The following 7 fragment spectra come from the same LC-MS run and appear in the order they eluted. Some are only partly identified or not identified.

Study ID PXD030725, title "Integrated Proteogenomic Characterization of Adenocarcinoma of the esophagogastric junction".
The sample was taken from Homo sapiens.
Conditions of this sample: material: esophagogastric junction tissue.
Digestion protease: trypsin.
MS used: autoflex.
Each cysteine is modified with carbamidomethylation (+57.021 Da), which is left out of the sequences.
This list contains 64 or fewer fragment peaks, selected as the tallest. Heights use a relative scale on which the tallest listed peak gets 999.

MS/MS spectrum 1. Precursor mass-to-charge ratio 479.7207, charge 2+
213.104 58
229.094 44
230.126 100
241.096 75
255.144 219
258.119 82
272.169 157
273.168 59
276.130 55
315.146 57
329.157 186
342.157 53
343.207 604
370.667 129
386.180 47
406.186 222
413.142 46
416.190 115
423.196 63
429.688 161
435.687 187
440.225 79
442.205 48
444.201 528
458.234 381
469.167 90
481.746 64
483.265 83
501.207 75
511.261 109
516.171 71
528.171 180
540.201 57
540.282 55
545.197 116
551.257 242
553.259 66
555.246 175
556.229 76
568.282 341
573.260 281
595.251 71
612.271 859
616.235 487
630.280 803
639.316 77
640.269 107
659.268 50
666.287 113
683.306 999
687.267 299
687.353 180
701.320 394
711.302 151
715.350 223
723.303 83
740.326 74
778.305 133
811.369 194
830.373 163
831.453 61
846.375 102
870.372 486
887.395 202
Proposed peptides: unidentified

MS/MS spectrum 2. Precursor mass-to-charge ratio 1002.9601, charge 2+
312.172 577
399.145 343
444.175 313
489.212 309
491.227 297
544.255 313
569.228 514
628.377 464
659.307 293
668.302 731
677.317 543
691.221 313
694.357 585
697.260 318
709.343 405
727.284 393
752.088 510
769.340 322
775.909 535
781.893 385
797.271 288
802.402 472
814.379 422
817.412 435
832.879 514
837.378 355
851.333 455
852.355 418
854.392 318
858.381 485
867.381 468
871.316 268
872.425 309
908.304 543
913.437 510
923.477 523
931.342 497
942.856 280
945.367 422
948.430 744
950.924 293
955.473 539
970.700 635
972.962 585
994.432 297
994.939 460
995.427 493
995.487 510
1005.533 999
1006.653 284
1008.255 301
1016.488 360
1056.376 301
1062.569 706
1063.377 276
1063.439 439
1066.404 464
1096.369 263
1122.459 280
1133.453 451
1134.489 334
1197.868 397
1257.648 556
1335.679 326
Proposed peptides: no peptide assigned

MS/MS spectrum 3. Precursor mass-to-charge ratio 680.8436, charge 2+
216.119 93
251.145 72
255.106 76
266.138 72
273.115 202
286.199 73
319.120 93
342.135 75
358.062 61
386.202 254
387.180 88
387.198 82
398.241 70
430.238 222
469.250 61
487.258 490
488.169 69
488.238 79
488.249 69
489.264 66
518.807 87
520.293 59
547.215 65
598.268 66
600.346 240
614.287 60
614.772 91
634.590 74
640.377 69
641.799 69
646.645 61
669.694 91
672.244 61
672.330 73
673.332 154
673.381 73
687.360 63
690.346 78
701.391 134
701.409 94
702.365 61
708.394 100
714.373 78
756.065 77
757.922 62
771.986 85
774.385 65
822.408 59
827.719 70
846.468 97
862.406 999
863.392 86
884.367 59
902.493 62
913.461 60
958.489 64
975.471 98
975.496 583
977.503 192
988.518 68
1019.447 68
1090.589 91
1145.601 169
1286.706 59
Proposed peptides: unidentified

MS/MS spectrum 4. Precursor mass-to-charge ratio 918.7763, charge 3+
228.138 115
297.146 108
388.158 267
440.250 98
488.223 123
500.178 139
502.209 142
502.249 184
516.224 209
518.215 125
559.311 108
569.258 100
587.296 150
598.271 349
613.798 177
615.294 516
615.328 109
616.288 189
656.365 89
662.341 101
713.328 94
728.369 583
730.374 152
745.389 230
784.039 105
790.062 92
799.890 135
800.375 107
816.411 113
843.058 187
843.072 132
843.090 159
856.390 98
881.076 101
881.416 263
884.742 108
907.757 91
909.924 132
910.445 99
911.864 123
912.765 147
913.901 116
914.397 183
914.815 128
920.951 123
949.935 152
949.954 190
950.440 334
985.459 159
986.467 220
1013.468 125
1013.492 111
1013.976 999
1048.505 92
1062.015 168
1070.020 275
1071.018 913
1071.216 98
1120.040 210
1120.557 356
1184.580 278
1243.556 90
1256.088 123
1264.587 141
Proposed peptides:
- VYMGHGGKPWVSDFSHPHYLAGRR (confidence 60%)
Ion assignments: y12++ at 728.369; y11-NH3++ at 662.341

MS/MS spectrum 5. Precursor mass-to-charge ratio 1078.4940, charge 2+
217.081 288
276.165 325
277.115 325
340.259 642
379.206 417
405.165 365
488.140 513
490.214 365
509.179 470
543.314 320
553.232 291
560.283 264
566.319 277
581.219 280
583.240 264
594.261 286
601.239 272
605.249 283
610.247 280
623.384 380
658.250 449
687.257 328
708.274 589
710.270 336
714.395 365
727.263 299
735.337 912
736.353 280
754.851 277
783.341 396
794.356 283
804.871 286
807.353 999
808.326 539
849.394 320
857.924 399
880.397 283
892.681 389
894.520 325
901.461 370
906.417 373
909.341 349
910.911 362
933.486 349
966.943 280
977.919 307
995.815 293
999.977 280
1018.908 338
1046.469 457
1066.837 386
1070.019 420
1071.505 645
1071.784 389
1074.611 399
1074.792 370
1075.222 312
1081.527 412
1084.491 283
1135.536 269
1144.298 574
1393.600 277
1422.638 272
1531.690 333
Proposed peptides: no confident match

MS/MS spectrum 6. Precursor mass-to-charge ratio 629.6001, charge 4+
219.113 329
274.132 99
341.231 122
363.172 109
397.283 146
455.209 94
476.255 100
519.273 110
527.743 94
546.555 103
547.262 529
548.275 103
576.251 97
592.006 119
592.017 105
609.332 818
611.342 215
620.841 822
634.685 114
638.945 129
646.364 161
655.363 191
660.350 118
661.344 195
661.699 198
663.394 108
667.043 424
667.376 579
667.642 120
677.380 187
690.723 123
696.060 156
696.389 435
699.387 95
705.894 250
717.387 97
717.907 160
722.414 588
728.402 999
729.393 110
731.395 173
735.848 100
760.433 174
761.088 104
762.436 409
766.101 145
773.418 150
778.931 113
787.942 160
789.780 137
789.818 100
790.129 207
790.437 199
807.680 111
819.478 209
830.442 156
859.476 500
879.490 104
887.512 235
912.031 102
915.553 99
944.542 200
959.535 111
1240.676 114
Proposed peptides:
- FALPSPQHILGLPVGQHIYLSAR selected as M+1 (confidence 90%)
Elemental formula: C118H184N32O29
Bonds covered: 14 of 22
Ion assignments: y20+++ at 728.402; y11++ at 620.841; y5 at 609.332; y6 at 722.414; y18+++ M+1 at 667.376; internal PSPQH at 547.262; y7 at 859.476; y19+++ M+1 at 696.389; y18+++ at 667.043; y14++ at 762.436; b2 at 219.113; y13++ at 705.894; y16++ at 887.512; y12++ at 677.380; internal PQHILG at 646.364; y19+++ at 696.060; y21+++ at 766.101; y22+++ at 789.780; y16+++ at 592.006; y17+++ at 634.685; y11 at 1240.676; y20++++ at 546.555

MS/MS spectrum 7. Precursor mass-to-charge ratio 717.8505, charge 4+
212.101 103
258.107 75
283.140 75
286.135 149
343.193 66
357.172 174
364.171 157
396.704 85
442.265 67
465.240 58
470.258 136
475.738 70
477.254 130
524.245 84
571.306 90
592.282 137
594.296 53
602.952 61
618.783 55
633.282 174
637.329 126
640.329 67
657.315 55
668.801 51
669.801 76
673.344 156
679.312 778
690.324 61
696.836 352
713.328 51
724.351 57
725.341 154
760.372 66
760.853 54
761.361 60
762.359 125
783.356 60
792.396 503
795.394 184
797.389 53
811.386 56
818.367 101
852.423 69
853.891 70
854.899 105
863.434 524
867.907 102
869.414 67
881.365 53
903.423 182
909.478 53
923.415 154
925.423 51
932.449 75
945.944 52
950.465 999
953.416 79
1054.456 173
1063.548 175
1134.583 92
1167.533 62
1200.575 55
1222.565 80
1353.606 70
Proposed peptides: none found